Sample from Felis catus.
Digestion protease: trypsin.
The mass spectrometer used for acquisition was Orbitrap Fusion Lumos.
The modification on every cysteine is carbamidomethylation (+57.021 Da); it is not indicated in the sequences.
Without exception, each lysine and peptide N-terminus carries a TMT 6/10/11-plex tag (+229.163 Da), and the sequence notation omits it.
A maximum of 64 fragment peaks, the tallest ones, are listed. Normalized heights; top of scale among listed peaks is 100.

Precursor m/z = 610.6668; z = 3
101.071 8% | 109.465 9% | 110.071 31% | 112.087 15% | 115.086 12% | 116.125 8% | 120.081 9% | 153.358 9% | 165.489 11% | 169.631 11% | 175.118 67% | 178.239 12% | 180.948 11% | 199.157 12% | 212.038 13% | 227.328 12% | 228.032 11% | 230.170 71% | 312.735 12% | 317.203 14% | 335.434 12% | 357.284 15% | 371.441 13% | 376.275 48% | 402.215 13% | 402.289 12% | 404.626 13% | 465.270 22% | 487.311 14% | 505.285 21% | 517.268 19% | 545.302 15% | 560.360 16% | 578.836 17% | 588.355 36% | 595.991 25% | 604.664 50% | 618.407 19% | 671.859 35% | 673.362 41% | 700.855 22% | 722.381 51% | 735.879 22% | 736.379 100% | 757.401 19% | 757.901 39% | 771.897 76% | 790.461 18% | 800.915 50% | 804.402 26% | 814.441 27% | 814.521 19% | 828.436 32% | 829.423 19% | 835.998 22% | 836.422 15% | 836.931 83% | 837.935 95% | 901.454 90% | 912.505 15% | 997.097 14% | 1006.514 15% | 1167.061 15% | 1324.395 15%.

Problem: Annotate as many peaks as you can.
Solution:
| m/z | ion |
|---|---|
| 175.118 | y1 +R |
| 545.302 | y5 |
| 673.362 | y7 +GA |
| 804.402 | y8 +M |
| 901.454 | y9 +P |
| 700.855 | y14(2+) |
| 757.401 | y15(2+) +I |
| 317.203 | b1 +S |
| 487.311 | b3 +IG |
| 588.355 | b4 +T |
| 465.270 | b7(2+) +ANR |
| 671.859 | b12(2+) |
| 736.379 | b13(2+) +E |
| 771.897 | b14(2+) +A |
| 828.436 | b15(2+) +L |
| 912.505 | b7-17 |
| 505.285 | b8-17(2+) |
| 402.289 | a2 |
| 560.360 | a4 |
| 604.664 | precursor-18(3+) |
| 112.087 | Imm-R-17 |
| 230.170 | intact tag |

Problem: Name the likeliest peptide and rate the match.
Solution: SIGTANRPMGAGEALR (0.99)

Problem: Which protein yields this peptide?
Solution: Interleukin enhancer binding factor 3 (ILF3, A0ABI7Y749), residues 258 to 273.